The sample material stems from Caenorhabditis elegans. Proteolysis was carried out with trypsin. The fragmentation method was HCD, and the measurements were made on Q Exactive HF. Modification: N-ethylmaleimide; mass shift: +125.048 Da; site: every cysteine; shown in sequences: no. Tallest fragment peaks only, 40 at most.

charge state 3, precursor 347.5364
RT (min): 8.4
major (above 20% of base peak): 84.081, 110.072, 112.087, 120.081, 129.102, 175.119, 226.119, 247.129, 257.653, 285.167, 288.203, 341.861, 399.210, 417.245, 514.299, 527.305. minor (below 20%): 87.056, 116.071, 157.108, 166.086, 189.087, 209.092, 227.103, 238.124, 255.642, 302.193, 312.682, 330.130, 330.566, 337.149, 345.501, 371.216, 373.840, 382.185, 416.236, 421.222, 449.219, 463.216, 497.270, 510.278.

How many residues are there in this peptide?
Length: 8 residues.

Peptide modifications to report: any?
No reportable modification.

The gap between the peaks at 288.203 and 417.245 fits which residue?
The spacing comes out at 129.042. That corresponds to glutamate (E), residue mass 129.043.

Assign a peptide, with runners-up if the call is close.
RQNKPELR 0.99

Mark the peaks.
* 175.119 = y1
* 288.203 = y2
* 417.245 = y3
* 514.299 = y4
* 257.653 = y4^2
* 285.167 = b2
* 399.210 = b3
* 527.305 = b4
* 312.682 = b5^2
* 157.108 = y1-H2O
* 497.270 = y4-NH3
* 382.185 = b3-NH3
* 510.278 = b4-NH3
* 255.642 = b4-NH3^2
* 371.216 = a3
* 341.861 = parent-NH3^3
* 209.092 = int. PE-H2O
* 227.103 = int. PE
* 84.081 = immonium K-NH3
* 87.056 = immonium N
* 112.087 = immonium R-NH3